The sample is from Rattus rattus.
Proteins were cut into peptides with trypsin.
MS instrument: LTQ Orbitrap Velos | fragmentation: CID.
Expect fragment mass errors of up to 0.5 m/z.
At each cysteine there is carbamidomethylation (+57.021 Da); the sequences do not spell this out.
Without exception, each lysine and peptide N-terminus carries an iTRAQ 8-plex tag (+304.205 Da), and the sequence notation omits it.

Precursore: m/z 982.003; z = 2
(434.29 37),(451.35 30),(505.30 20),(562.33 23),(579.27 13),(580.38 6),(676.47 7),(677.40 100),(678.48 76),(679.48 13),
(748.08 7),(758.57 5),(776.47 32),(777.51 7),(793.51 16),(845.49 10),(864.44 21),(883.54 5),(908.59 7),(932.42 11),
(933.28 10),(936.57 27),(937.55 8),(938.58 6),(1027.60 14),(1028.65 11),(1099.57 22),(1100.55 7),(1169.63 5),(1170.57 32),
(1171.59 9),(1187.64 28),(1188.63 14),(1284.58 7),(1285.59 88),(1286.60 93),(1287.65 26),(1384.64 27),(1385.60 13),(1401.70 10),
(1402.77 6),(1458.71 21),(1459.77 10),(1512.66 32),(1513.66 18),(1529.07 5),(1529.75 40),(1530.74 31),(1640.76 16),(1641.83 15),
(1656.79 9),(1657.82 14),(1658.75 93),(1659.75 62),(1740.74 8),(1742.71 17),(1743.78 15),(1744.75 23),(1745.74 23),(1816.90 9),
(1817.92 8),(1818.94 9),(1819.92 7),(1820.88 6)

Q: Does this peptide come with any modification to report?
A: None.

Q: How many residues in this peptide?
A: 12 residues.

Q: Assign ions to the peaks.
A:
mz,ion
677.40,b4
1286.60,y8
1285.59,b9
678.48,y3
1529.75,y11
434.29,b1
776.47,b5
1512.66,b11
1170.57,b8
1530.74,y11+i
451.35,y1
1187.64,y7
1384.64,b10
936.57,b6
1287.65,y8+i
562.33,b3
1099.57,b7
864.44,y5
1458.71,y10
505.30,b2
1513.66,b11+i
793.51,y4
1188.63,y7+i
1027.60,y6
579.27,y2
679.48,y3+i
1385.60,b10+i
1028.65,y6+i
1401.70,y9
1459.77,y10+i
1171.59,b8+i
937.55,b6+i
777.51,b5+i
1100.55,b7+i
908.59,a6
580.38,y2+i
1402.77,y9+i
1169.63,y7-H2O
758.57,b5-H2O

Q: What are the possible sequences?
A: EAGDVCYADVQK
Estimated confidence: 99%
Next best: n/a

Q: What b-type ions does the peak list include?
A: b1, b2, b3, b4, b5, b6, b7, b8, b9, b10 and b11.

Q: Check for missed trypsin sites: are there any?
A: Count: 0.

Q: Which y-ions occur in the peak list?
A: y1, y2, y3, y4, y5, y6, y7, y8, y9, y10 and y11.

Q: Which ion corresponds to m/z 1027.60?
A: Identity of m/z 1027.60: y6 - the last 6 residues (YADVQK), charge 1+.